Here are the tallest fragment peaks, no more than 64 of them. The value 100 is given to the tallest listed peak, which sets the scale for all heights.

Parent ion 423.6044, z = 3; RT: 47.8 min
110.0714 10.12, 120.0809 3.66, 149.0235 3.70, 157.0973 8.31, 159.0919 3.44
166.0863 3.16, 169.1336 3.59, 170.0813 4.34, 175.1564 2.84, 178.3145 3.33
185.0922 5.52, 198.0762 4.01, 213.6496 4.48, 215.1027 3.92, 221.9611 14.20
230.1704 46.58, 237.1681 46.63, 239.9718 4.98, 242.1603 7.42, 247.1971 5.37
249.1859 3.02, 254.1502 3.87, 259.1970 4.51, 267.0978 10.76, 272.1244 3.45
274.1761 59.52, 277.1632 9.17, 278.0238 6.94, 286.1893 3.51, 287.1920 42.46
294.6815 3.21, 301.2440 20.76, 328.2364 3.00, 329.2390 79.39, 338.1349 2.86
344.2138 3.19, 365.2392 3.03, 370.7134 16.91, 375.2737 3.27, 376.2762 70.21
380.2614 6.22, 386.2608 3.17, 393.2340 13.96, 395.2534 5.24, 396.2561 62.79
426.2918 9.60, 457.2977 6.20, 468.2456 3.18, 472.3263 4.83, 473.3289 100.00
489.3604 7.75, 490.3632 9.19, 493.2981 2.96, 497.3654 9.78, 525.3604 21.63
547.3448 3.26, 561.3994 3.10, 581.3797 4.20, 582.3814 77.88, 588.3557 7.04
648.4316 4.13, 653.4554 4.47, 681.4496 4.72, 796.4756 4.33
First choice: [TMT6plex]-VPVGVDPK[TMT6plex] (confident)
Mods: a TMT 6/10/11-plex tag on the N-terminus and a TMT 6/10/11-plex tag on K8; Matched intensity: 58%; Backbone bonds with an ion: 7 of 7; Precursor neutral mass: 1267.791 Da; Residues the ladder does not order: none
Labelled peaks: 157.10 int VG, 215.10 int VD, 230.17 whole tag, 237.17 y2^2+, 254.15 int PVG, 272.12 int GVD, 294.68 y3^2+, 301.24 a1, 329.24 b1, 344.21 y4^2+, 376.28 y1, 426.29 b2, 468.25 int PVGVD, 473.33 y2, 497.37 a3, 525.36 b3, 582.38 b4, 588.36 y3, 653.46 a5, 681.45 b5, 796.48 b6

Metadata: Sample from Arabidopsis thaliana. Enzyme used for proteolysis: trypsin. Acquired on Orbitrap Fusion Lumos with HCD.